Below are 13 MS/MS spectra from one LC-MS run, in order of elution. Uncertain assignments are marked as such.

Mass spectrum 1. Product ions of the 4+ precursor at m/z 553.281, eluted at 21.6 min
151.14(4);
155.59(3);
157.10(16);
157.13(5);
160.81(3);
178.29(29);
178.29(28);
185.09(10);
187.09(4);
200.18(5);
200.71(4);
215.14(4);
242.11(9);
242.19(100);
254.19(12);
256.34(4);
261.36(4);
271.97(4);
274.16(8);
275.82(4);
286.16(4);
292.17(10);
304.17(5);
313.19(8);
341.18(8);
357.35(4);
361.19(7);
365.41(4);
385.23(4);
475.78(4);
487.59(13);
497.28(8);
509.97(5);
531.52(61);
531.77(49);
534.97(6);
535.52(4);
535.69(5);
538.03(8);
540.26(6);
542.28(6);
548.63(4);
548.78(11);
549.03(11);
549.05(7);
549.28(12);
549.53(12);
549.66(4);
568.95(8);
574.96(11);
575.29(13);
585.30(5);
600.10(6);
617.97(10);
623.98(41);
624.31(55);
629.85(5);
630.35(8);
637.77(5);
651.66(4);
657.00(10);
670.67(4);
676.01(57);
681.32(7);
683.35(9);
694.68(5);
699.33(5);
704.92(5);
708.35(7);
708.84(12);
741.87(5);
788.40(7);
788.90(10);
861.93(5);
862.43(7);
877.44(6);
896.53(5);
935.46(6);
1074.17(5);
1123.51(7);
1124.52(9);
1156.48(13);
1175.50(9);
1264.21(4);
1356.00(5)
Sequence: unassigned

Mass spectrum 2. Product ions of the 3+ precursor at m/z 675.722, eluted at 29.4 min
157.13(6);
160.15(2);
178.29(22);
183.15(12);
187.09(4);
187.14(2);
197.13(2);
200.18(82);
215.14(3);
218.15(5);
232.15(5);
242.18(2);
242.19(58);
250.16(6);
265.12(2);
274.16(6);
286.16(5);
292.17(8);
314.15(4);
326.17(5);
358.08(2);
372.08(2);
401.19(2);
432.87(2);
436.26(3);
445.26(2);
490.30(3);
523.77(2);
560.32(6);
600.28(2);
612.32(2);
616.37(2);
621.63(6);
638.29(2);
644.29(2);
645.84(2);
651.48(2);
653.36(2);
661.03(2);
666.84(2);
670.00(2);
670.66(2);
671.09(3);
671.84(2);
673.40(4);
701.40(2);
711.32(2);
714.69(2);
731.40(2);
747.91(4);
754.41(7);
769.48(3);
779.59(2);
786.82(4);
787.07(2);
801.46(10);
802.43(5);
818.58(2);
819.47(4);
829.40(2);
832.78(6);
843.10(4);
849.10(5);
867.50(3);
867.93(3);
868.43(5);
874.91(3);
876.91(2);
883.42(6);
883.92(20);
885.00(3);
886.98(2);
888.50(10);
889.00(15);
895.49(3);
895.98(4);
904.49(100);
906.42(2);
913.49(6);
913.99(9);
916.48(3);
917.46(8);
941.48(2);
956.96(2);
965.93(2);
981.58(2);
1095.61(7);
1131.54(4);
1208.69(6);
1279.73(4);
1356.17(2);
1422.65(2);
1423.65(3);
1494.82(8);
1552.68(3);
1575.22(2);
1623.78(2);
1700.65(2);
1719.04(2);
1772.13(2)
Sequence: not identified

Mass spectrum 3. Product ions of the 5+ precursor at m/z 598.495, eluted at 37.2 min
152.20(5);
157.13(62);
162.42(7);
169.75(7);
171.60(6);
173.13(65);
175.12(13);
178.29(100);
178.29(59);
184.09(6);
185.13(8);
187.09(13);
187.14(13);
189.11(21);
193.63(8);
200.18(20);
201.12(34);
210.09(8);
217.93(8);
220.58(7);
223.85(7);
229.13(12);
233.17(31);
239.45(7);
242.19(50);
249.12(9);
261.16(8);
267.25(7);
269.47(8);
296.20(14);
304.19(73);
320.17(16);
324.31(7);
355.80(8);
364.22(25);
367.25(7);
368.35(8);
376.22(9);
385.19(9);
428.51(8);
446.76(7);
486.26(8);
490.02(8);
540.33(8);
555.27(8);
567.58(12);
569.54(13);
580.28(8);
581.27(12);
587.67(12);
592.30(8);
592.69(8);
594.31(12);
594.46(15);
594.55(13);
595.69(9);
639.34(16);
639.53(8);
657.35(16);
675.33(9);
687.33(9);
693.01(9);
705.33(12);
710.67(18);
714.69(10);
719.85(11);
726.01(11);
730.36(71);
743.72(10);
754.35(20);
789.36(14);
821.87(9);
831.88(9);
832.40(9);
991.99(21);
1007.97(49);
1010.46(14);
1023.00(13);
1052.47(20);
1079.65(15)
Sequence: no reliable match

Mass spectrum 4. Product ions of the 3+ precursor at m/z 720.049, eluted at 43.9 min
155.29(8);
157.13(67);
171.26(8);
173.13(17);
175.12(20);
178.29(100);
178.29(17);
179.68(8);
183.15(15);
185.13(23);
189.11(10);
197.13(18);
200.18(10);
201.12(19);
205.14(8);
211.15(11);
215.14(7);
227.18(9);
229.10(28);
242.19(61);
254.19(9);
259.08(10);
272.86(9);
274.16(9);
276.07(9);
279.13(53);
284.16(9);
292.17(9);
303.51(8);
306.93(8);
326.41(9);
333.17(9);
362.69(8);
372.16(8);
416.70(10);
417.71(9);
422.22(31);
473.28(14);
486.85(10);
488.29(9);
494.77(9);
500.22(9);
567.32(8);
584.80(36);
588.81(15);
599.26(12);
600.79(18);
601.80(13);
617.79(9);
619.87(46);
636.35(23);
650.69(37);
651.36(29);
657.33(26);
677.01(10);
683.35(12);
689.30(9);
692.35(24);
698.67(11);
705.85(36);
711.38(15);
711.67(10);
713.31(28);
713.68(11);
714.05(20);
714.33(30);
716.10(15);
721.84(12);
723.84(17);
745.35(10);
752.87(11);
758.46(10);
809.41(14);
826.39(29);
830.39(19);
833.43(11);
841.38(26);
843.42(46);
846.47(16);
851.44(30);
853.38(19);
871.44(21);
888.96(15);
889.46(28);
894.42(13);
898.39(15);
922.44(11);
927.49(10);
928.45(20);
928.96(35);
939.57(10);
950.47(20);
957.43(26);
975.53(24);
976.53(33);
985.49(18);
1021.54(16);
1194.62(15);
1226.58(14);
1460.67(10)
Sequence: LGHNVTVISESGINTYAQVR
Probability correct: 85%
Formula: C93H152N28O31
Protein: Tryptophan biosynthesis protein TrpCF (trpC, Q8X7B7)
Location: 206-225
Fragment matches: y1 175.12, y4 473.28, y5 636.35, y7 851.44, y9 1021.54, b4 422.22, b12 1194.62, b14++ 711.38, b16++ 843.42, y7-H2O 833.43, y7-NH3++ 417.71, b12-H2O++ 588.81, parent-H2O+++ 714.05

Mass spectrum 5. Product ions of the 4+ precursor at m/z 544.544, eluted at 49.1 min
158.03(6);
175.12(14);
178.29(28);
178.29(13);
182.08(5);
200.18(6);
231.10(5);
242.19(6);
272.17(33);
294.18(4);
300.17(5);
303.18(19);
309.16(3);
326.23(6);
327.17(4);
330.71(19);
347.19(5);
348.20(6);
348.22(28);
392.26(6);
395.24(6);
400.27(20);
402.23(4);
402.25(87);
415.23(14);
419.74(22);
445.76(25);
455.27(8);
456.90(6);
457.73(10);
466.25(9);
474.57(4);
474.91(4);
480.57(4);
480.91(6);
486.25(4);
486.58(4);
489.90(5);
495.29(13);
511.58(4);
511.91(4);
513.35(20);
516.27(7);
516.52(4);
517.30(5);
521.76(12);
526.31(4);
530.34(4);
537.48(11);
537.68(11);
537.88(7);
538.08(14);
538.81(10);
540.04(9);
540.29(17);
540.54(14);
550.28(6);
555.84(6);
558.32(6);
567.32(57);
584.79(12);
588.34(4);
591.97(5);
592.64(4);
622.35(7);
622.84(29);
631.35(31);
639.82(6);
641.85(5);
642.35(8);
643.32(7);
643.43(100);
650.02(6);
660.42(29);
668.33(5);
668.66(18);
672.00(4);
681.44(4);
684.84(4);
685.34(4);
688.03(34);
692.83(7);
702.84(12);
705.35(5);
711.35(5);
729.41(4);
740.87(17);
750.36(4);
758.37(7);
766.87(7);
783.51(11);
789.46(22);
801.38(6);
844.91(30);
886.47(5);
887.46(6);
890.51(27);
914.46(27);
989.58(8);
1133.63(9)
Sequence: no peptide assigned

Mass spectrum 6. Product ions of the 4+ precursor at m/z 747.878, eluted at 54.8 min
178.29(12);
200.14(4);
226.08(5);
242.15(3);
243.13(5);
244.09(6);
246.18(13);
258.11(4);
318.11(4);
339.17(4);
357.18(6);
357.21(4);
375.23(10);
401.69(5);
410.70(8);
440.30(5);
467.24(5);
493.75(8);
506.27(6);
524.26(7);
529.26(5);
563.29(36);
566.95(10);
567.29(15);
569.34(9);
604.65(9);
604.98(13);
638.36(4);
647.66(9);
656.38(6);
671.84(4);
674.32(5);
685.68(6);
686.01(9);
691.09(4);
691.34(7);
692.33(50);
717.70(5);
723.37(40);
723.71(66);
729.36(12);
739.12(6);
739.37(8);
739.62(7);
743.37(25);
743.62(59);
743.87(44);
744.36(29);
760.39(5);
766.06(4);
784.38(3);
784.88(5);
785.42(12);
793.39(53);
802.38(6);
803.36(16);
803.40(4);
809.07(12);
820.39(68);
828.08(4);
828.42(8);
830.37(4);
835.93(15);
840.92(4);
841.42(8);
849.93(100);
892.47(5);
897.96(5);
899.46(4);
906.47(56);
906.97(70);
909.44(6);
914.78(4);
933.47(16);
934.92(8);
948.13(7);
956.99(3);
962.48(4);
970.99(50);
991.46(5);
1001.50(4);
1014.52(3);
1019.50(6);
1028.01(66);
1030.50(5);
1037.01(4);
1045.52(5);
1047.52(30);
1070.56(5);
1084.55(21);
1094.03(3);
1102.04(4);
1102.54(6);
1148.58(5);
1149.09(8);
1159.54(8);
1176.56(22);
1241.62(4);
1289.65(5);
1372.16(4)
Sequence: unidentified
Part of the spectrum fits: RAVIESENSAERDQLLENLQEGMEVK, 4+, precursor 747.63. Ions: y2 246.18, y3 375.23, b4 440.30, y4 506.27, y5 563.29, b5 569.34, b6 656.38, y6 692.33, b7 785.42, y7 820.39, b8 899.46, y8 933.47, y9 1047.52, y10 1176.56, y11 1289.65

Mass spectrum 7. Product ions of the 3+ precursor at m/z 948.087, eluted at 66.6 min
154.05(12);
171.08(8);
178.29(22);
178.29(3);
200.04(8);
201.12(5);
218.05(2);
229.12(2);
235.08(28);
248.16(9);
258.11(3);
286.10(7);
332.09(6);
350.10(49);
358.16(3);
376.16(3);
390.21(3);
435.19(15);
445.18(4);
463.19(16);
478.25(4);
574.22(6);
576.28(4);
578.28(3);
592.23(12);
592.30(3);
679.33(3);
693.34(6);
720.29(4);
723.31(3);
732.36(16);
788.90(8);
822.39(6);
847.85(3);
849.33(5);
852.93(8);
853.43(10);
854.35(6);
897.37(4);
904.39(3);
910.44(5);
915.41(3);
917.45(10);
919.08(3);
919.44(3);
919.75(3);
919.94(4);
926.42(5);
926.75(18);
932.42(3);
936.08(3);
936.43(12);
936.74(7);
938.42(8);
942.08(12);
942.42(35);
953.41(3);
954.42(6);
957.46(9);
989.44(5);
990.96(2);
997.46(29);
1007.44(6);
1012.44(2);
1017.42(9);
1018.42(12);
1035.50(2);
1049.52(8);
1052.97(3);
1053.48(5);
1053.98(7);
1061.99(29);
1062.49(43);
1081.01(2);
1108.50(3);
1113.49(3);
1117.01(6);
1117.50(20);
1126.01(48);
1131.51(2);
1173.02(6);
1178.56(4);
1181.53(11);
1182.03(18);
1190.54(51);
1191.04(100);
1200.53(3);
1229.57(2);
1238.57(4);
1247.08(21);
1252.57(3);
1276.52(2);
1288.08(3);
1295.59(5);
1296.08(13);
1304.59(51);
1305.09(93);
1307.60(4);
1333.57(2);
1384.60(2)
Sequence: no confident match

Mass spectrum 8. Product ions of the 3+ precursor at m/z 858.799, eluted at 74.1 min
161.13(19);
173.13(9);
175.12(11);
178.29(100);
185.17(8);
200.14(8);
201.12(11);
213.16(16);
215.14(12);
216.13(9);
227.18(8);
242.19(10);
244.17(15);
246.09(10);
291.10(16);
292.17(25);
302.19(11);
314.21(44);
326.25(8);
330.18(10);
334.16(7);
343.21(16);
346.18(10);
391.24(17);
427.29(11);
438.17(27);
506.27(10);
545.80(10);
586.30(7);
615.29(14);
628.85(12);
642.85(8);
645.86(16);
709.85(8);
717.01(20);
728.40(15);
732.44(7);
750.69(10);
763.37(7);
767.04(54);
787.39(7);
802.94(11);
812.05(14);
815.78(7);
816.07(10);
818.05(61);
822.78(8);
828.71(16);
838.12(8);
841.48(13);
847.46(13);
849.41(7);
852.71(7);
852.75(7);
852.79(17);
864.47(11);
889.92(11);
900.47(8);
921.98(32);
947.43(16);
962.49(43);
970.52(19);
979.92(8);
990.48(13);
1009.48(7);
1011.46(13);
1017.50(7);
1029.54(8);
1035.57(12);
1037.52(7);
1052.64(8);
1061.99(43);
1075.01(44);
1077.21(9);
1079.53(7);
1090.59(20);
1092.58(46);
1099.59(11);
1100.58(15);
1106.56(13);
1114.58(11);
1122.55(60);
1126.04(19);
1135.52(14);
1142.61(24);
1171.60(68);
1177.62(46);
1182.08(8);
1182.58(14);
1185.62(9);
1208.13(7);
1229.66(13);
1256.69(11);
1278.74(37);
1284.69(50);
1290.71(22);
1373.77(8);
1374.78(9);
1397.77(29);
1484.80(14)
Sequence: no peptide assigned

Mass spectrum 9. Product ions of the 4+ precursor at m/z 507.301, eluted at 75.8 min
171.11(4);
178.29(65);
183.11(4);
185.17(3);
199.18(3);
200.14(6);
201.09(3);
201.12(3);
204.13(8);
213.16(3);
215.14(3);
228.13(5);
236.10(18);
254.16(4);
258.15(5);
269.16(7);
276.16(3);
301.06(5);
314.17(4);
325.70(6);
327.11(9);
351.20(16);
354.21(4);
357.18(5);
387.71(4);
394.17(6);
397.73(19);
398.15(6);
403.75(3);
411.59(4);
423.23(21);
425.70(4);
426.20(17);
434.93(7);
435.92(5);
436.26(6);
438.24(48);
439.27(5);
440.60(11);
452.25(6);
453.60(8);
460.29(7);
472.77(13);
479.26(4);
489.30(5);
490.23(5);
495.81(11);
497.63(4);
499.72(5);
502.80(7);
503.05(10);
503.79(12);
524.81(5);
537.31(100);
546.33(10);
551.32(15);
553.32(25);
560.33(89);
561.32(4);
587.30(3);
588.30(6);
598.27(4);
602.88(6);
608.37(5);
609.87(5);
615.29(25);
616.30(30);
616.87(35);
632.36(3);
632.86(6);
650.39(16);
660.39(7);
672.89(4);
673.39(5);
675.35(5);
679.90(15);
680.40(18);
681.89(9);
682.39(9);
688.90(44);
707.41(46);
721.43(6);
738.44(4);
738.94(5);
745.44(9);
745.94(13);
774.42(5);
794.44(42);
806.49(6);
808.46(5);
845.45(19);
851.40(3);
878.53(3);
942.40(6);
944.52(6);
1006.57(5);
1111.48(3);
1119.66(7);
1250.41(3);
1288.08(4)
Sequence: unassigned

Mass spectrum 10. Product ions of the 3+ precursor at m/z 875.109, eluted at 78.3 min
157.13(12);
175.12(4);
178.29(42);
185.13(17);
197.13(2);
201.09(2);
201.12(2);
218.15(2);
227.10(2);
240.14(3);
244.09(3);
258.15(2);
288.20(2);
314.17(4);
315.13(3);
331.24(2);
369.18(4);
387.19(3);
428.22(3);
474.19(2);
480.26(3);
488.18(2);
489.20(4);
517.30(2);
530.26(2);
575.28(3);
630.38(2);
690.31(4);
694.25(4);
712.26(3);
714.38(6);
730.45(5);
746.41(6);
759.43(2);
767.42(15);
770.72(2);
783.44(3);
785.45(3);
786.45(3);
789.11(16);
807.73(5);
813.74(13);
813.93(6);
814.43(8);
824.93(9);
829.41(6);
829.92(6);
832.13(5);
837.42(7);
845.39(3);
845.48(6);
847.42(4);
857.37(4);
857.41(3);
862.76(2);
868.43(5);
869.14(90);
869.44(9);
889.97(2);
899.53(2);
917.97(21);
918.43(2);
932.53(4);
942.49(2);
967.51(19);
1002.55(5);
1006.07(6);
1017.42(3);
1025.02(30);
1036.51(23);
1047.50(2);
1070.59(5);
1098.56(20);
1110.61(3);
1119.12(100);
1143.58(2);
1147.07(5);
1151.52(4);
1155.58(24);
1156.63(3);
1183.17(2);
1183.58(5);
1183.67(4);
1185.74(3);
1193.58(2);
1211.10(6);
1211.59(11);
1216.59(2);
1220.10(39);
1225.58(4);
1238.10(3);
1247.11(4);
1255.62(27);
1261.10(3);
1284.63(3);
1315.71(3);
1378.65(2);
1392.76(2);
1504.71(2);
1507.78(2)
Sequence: IAENFDVWDFRLDKDELGEIAK
Probability correct: 99%
Formula: C119H179N29O38
Protein: Methylglyoxal reductase DkgA (dkgA, Q8XBT6)
Location: 238-259
Fragment matches: y2 218.15, y3 331.24, y5 517.30, y6 630.38, y7 759.43, y9 1002.55, y13++ 767.42, y14++ 824.93, y15++ 917.97, y16++ 967.51, y17++ 1025.02, y18++ 1098.56, y19++ 1155.58, y19+++ 770.72, y20++ 1220.10, y20+++ 813.74, y21++ 1255.62, y21+++ 837.42, b2 185.13, b3 314.17, b4 428.22, b5 575.28, b6 690.31, y2-NH3 201.12, y19-NH3++ 1147.07, y20-H2O++ 1211.10, y20-NH3++ 1211.59, y21-NH3++ 1247.11, a2 157.13, parent-NH3+++ 869.44, AEN internal 315.13

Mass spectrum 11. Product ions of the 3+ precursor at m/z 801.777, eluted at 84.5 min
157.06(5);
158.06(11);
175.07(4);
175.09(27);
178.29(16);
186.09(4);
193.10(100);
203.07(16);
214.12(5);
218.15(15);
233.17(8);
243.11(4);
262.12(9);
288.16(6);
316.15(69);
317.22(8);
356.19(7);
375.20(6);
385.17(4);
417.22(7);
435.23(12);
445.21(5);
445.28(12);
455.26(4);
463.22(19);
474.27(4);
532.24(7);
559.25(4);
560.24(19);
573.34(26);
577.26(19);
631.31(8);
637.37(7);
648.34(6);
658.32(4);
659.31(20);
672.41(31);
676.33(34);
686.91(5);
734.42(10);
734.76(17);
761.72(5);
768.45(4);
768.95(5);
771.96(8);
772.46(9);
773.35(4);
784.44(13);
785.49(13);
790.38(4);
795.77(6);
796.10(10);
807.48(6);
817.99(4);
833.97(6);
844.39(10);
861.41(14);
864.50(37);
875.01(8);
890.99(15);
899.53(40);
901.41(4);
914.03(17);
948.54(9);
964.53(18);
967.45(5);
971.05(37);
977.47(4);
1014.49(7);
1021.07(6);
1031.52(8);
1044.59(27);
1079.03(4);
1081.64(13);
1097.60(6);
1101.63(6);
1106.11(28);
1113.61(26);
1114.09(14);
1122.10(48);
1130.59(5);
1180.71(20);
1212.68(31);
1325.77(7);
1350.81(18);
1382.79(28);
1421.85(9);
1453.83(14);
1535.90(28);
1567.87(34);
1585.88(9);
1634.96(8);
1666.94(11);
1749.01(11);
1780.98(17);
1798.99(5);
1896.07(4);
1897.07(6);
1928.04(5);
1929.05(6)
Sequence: none found

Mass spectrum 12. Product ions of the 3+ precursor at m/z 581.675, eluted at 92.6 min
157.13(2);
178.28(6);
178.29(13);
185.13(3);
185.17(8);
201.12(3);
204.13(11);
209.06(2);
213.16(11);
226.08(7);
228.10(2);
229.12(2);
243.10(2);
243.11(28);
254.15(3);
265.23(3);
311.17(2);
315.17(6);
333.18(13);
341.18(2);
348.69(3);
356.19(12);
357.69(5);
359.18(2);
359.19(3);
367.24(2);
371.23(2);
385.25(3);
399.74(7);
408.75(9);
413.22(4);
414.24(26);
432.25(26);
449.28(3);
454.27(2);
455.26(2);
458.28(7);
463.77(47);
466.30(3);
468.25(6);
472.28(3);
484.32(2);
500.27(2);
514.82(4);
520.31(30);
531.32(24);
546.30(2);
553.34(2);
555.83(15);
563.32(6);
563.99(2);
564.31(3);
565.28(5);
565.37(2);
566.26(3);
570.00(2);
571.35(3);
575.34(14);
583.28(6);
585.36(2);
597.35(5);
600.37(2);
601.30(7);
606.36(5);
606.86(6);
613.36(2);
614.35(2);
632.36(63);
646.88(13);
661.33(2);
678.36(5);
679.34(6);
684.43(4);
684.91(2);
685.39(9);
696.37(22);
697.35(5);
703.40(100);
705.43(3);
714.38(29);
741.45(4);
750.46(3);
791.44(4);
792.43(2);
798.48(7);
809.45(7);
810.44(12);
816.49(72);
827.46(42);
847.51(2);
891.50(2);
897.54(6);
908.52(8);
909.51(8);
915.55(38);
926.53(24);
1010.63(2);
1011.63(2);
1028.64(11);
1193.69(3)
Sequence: unassigned
Part of the spectrum fits: NQLGSTIIVLATVVEGK, 3+, precursor 581.34. Ions: y2 204.13, b2 243.11, y3 333.18, b3 356.19, b4 413.22, y4 432.25, y5 531.32, b6 601.30, y6 632.36, y7 703.40, b7 714.38, y8 816.49, b8 827.46, y9 915.55, b9 926.53, y10 1028.64

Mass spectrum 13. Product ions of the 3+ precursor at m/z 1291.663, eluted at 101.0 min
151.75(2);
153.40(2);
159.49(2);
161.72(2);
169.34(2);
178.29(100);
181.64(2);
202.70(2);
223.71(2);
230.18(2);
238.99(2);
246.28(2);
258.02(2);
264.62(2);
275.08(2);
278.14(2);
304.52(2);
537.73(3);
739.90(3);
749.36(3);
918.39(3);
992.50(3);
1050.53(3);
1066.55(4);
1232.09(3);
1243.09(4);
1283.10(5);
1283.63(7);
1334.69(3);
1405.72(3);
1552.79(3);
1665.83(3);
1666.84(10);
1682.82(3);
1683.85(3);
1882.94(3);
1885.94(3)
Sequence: no reliable match

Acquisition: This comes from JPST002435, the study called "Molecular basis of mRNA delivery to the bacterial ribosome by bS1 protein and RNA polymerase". Biological source: Escherichia coli. Sample details: fraction: peptide SEC fraction 8. Digestion was done with trypsin. Acquisition details: instrument Orbitrap Fusion Lumos, fragmentation HCD.